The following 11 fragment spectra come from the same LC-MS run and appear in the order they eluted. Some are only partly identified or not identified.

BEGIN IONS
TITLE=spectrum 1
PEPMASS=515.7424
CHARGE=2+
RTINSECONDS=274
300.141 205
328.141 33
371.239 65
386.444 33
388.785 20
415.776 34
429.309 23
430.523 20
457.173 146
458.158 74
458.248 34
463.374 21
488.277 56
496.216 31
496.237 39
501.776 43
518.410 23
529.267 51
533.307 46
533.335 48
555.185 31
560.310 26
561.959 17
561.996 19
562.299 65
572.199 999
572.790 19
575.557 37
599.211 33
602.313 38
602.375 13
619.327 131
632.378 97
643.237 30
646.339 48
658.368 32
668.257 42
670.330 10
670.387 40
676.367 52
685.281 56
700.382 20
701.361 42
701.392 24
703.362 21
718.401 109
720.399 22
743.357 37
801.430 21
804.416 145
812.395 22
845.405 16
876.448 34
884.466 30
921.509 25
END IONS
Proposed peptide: unassigned
Observed mass: 1029.470 Da

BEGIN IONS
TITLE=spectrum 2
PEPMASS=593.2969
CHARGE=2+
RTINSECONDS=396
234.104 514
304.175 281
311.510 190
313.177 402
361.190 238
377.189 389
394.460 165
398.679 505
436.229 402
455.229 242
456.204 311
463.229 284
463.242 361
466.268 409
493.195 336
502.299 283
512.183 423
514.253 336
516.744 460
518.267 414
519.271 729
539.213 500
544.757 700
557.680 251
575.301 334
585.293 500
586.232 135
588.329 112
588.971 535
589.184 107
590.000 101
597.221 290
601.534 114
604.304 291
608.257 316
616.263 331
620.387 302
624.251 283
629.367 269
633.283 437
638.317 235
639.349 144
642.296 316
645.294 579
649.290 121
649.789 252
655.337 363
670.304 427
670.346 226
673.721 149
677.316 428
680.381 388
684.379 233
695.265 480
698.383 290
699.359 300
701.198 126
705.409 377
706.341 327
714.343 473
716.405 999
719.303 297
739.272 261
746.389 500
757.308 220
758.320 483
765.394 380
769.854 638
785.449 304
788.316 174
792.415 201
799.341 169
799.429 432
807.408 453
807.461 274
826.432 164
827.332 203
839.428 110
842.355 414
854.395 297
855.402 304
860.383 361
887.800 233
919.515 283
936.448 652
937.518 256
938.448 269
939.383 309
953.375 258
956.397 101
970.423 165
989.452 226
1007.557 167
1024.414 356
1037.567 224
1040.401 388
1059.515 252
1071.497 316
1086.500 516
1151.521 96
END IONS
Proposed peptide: unassigned
Observed mass: 1184.579 Da

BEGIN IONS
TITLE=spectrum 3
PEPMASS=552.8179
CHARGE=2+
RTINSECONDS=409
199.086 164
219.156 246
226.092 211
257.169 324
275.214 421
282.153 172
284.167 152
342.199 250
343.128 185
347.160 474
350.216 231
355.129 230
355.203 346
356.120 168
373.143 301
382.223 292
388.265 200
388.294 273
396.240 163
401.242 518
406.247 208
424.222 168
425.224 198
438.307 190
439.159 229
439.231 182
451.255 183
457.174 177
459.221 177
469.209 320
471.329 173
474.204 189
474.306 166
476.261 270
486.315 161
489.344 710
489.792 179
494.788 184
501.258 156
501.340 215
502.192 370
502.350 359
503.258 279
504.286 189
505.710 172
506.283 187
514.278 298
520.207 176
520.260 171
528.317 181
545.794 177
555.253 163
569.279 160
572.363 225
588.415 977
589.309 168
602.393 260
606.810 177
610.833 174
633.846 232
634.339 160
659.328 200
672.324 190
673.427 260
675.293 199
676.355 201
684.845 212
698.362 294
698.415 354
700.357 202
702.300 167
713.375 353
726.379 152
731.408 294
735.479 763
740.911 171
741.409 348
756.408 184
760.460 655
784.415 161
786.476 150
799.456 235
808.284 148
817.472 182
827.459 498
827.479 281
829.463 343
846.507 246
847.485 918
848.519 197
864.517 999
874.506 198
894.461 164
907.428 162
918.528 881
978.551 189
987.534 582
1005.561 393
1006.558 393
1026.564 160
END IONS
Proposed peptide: VSASSATLLQK
Certainty: highly likely
Calculated monoisotopic mass: 1103.6186 Da | Precursor error: +2.4 ppm | Backbone bonds with an ion: 7 of 10 | Observed mass: 1103.621 Da
Interpreted peaks:
- y9-NH3(2+), 451.26
- y4, 501.34
- y5, 602.39
- y6, 673.43
- y7, 760.46
- y8, 847.49
- y9, 918.53
- y10, 1005.56
- y10 M+1, 1006.56

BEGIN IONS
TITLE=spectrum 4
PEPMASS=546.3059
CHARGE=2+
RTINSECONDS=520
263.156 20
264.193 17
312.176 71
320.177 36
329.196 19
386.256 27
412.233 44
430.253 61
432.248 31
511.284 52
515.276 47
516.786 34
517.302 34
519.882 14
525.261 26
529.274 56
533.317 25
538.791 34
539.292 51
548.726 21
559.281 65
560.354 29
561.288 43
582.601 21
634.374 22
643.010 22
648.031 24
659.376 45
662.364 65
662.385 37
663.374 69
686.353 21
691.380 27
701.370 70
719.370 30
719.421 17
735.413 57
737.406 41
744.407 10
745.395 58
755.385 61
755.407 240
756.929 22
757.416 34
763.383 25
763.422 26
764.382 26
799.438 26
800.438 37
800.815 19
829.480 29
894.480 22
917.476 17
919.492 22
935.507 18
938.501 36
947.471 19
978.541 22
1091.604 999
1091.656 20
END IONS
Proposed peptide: unidentified
Observed mass: 1090.597 Da

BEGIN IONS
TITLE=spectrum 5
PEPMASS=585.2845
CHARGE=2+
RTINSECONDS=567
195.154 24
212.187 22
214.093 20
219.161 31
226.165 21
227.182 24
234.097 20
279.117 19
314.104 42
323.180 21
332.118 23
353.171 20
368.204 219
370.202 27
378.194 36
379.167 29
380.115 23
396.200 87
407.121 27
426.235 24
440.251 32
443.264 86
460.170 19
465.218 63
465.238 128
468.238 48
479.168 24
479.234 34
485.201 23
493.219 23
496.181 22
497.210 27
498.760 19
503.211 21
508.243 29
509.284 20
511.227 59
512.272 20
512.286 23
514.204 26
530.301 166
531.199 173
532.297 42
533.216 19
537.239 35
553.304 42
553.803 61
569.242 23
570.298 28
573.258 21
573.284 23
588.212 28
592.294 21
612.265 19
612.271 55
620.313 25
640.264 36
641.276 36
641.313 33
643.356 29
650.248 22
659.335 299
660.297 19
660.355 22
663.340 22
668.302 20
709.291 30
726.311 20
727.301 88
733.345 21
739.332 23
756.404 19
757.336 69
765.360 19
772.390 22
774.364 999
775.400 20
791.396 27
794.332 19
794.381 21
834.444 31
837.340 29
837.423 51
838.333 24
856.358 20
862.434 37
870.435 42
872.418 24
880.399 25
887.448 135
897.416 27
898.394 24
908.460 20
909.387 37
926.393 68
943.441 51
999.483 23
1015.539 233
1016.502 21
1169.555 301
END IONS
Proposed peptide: unknown
Observed mass: 1168.554 Da

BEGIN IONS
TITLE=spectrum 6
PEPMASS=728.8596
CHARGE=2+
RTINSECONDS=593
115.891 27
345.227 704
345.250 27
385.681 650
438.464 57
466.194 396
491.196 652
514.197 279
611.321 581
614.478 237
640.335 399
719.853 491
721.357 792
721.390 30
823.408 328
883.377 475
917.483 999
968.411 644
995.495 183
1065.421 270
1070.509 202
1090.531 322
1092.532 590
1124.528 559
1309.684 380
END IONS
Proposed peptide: no peptide assigned
Observed mass: 1455.705 Da

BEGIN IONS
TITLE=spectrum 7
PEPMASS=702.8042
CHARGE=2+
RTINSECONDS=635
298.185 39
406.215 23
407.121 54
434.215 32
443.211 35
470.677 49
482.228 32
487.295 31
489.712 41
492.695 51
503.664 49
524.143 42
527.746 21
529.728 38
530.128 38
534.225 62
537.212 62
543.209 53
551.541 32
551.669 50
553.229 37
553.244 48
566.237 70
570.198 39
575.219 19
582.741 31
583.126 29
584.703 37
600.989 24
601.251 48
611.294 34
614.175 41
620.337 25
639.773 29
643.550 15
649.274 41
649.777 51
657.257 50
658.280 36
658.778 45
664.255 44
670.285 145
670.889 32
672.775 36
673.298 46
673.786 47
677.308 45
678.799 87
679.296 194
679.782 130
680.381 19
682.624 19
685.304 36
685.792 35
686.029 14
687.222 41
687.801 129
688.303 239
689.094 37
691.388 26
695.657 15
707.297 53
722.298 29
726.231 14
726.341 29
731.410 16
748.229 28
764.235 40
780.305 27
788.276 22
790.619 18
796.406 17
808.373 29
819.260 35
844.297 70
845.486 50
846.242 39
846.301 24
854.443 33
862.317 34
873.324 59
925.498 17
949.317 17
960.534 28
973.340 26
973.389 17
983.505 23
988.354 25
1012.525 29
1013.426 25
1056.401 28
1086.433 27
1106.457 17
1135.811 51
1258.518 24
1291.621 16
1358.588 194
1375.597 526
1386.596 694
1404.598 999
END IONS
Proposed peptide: not identified
Observed mass: 1403.594 Da

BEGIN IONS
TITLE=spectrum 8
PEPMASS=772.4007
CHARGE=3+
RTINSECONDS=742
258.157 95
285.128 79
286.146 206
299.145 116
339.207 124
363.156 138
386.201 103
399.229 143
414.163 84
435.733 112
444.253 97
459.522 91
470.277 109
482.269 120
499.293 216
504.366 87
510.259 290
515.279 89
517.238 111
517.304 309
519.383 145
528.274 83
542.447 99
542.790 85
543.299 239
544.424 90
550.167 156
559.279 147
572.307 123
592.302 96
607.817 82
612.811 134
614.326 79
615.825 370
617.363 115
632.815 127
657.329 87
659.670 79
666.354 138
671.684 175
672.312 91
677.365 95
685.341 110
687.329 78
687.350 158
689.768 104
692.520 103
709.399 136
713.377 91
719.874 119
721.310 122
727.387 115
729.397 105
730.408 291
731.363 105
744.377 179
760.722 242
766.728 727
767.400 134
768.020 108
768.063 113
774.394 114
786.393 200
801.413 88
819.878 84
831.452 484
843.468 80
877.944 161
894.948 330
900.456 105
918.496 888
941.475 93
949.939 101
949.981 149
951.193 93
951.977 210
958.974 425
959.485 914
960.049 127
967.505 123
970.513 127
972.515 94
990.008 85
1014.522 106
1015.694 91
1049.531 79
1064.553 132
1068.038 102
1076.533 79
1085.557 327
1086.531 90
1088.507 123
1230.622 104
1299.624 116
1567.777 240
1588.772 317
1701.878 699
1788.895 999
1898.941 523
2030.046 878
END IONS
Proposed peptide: no peptide assigned
Observed mass: 2314.180 Da

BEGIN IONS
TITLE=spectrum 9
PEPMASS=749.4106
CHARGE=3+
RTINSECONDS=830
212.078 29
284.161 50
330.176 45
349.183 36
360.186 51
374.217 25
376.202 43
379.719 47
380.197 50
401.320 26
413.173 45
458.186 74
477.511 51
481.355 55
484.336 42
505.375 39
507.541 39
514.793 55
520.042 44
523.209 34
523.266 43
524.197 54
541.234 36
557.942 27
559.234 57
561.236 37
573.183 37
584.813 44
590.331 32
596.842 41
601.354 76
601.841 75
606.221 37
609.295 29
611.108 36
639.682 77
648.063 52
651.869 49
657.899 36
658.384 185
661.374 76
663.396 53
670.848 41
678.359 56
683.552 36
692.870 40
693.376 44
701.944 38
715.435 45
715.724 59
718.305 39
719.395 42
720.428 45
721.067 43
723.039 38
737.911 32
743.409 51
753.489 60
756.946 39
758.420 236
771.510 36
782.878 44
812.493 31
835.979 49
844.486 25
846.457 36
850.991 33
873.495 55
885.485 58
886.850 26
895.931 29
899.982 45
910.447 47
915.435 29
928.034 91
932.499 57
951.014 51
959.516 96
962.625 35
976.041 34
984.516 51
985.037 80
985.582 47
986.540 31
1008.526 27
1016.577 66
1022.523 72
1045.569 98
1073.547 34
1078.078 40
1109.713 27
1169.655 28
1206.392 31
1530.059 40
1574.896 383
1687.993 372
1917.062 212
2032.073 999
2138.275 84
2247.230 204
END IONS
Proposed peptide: not identified
Observed mass: 2245.210 Da

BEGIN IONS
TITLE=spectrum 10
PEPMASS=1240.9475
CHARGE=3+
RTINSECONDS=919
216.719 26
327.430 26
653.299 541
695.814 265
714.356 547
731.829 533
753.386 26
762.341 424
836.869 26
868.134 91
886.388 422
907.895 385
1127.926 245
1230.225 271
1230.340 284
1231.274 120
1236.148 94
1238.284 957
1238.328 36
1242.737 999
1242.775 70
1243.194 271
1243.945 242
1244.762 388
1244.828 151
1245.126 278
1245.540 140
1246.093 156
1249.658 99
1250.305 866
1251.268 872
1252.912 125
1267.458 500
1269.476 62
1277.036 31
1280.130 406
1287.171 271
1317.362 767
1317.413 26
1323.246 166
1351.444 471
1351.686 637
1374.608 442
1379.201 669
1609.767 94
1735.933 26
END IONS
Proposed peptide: no reliable match
Observed mass: 3719.821 Da

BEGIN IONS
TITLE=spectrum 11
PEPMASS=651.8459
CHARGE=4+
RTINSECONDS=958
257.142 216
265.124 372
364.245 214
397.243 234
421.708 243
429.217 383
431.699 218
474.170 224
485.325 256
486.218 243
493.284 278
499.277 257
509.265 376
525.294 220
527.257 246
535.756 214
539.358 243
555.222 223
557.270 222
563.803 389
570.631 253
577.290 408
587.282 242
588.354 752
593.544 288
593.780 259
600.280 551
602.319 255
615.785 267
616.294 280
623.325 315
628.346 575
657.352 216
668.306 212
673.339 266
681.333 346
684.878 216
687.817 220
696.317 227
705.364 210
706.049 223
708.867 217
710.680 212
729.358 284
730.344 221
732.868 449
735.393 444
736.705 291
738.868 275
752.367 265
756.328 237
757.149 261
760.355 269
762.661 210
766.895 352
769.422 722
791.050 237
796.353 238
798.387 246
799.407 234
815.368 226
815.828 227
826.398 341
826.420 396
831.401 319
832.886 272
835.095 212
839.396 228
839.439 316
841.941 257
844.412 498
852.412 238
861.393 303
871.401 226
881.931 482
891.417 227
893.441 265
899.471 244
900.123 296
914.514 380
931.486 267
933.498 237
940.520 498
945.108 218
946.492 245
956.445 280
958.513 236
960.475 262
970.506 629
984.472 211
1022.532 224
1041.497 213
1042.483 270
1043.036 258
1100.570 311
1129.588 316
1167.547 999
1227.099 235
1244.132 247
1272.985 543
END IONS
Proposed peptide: unknown
Observed mass: 2603.354 Da

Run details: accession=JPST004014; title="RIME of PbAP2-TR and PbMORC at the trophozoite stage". Organism: Plasmodium berghei. Sample details: material: parasites from infected mouse whole blood; time: 12 h post infection (trophozoite stage); extract: anti-GFP chromatin immunoprecipitation (RIME). Proteolysis: trypsin.